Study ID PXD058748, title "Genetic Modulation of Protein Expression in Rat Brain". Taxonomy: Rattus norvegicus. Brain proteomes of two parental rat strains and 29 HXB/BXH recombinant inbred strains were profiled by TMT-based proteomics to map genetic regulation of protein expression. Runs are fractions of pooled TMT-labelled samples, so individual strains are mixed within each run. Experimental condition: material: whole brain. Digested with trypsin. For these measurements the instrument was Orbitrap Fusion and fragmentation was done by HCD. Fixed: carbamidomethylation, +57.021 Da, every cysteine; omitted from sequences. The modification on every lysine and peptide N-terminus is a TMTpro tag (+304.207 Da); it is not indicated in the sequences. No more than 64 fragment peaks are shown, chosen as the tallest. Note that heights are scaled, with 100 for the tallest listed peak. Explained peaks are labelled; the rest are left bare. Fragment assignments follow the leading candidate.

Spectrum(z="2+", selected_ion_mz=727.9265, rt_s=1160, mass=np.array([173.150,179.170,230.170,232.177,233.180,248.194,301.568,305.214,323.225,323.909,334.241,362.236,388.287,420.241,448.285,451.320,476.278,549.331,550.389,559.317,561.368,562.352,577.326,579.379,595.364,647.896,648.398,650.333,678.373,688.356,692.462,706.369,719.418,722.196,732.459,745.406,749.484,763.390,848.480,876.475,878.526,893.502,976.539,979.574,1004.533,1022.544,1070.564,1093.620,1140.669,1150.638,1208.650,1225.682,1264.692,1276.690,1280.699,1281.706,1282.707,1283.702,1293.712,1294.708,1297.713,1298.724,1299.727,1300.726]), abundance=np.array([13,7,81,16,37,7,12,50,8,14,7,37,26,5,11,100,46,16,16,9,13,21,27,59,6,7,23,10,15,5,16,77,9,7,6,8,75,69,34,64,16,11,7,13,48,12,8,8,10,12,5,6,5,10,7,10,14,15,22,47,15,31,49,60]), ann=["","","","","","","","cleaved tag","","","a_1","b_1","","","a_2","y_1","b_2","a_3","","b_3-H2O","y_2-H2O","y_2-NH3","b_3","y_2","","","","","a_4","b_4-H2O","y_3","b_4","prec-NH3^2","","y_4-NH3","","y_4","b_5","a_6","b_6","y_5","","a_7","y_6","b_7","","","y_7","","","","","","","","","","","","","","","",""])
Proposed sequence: GNTEGLQK
Estimated confidence: 99%
Elemental formula: C50[13C]14H109N13[15N]4O20 | Share of listed intensity explained: 57% | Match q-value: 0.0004 | Taxon: Rattus norvegicus | Residues whose order the peaks leave open: none